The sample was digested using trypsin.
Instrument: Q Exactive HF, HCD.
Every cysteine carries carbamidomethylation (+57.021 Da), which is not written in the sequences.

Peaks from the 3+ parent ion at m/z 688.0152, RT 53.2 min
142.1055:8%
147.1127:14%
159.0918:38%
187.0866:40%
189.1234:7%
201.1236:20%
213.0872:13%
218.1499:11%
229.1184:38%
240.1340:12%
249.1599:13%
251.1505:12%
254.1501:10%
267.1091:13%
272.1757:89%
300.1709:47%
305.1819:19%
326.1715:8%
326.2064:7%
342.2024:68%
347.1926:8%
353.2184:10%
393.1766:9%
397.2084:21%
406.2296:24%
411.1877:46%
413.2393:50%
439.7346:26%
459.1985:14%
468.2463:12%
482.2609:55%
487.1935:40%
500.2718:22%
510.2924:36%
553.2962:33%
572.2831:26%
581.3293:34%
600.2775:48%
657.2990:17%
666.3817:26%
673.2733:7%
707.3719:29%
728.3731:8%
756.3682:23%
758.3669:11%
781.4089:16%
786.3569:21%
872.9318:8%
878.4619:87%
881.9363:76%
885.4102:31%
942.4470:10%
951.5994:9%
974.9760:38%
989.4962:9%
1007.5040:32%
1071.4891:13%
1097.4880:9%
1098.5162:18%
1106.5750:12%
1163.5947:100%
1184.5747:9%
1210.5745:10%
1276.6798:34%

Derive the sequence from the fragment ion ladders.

The neutral mass calculated from the precursor m/z 688.0152 and charge 3+ is 2061.024 Da.

Start at 19.018 (water plus a proton) and follow the y series from the C-terminus:
y1 147.1127: +128.0949 = K
y2 218.1499: +71.0372 = A
y3 305.1819: +87.0320 = S
y4 406.2296: +101.0477 = T
y5 553.2962: +147.0666 = F
y6 666.3817: +113.0855 = L/I
y7 781.4089: +115.0272 = D
y8 878.4619: +97.0530 = P
y9 1007.5040: +129.0421 = E
y10 1106.5750: +99.0710 = V
y11 1163.5947: +57.0197 = G
y12 1276.6798: +113.0851 = L/I
From the last y ion up to MH+: 785.35 = a gap (residues unknown)

Series: b; read from: N-terminus; start: a proton (1.007):
b2 300.1709: +299.1636 = a gap (could be L/I + W, in either order)
b 786.3569: +486.1860 = a gap (residues unknown)
b 1184.5747: +398.2178 = a gap (residues unknown)

Partial sequence: (299.1636 Da)(486.1860 Da)LGVEPDLFTSAK. Read L as L or I.

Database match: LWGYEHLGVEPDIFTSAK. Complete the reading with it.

- LW: calculated 299.163, observed 299.1636
- GYEH: calculated 486.186, observed 486.1860
Total: 2061.021 Da calculated, 2061.024 Da from the precursor.

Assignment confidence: almost certain, 99%
Fragment annotation: y1 147.1127, y2 218.1499, y3 305.1819, y4 406.2296, y5 553.2962, y6 666.3817, y7 781.4089, y8 878.4619, y8++ 439.7346, y9 1007.5040, y10 1106.5750, y11 1163.5947, y12 1276.6798, y13++ 707.3719, y16++ 881.9363, y17++ 974.9760, b2 300.1709, b6 786.3569, b10 1184.5747, y2-NH3 201.1236, y9-H2O 989.4962, y16-H2O++ 872.9318, a2 272.1757, a6 758.3669, int PD 213.0872, int VE 229.1184, int HL 251.1505, int EH 267.1091, int VEP 326.1715, int GYEH 487.1935, immonium W 159.0918